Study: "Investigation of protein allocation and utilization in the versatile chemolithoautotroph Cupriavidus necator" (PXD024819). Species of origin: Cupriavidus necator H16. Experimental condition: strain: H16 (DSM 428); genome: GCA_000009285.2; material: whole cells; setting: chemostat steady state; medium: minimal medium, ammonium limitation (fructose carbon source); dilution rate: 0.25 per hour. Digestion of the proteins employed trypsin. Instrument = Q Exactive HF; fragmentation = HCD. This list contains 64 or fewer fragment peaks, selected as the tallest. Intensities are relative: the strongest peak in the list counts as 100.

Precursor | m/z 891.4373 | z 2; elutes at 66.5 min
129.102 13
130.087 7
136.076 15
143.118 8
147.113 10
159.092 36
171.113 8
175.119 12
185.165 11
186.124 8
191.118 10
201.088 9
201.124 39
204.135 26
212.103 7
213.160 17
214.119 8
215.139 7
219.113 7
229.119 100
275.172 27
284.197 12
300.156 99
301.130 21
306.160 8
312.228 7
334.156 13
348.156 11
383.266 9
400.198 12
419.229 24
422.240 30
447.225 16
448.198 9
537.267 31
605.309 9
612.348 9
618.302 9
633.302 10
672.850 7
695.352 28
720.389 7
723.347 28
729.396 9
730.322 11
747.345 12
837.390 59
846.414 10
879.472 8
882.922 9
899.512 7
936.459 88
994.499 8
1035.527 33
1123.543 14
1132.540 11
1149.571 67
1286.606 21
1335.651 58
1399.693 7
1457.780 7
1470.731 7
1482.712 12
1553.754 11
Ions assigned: y1 = 147.11, y2 = 204.14, y3 = 275.17, y4 = 422.24, y5 = 537.27, y6 = 723.35, y7 = 837.39, y8 = 936.46, y9 = 1035.53, y10 = 1149.57, y11 = 1335.65, y12 = 1482.71, y13 = 1553.75, b2 = 229.12, b3 = 300.16, b4 = 447.23, b5 = 633.30, b6 = 747.35, b7 = 846.41, y1-H2O = 129.10, y1-NH3 = 130.09, y2-H2O = 186.12, y10-NH3 = 1132.54, b6-NH3 = 730.32, a2 = 201.12, a4 = 419.23, a5 = 605.31, precursor-NH3²⁺ = 882.92, internal AF-CO = 191.12, internal EA = 201.09, internal NV = 214.12, internal AF = 219.11, internal WN = 301.13, internal FW-CO = 306.16, internal FW = 334.16, internal EAF = 348.16, internal WNV = 400.20, internal FWN = 448.20, imm(W) = 159.09
Possible peptides:
#1 VEAFWNVVNWDFAGK 99%
Monoisotopic mass: 1780.8573 Da | Explained intensity: 79% | Bond coverage: 13 of 14 | Source protein: Superoxide dismutase (sodA, Q0KE13) | Protein positions: 175-189 | Species: Cupriavidus necator | Precursor neutral mass: 1780.860 Da | Termini: one end was not made by the enzyme | Stretches of unproven order: V1-E2